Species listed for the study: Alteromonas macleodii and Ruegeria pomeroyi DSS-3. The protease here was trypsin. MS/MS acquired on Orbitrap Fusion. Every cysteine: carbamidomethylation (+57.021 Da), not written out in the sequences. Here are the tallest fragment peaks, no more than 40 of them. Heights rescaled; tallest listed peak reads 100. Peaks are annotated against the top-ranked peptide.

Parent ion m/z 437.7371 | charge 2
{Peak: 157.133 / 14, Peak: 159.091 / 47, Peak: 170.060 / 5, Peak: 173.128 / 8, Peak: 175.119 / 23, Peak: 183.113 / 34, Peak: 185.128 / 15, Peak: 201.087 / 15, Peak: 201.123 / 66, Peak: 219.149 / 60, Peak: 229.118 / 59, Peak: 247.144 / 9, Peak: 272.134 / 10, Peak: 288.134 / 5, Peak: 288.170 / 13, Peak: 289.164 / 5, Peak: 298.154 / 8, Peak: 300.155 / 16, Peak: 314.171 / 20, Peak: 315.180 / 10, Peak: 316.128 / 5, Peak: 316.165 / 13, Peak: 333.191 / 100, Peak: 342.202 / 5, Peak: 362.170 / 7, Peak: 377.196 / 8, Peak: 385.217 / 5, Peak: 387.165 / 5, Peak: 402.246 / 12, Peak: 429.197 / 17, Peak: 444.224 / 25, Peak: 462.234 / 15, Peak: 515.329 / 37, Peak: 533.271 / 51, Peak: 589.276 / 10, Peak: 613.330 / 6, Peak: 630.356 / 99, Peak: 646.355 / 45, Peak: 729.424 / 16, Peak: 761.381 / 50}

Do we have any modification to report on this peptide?
Modifications to report: none.

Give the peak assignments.
int. IA-CO (157.133); Imm-W (159.091); int. IA (185.128); int. AE (201.087); a2+ (201.123); b2+ (229.118); int. EW-CO (288.134); int. DIA (300.155); int. IAE (314.171); y2-H2O+ (315.180); int. EW (316.128); y2-NH3+ (316.165); y2+ (333.191); b3+ (342.202); int. AEW (387.165); int. DIAE (429.197); y3-H2O+ (444.224); y3+ (462.234); y4+ (533.271); y5+ (646.355); y6+ (761.381)

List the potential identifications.
LDIAEWK, secure

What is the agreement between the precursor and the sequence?
The theoretical m/z is 437.7371, which gives an error of 0.0 ppm.

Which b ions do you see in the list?
b2 and b3.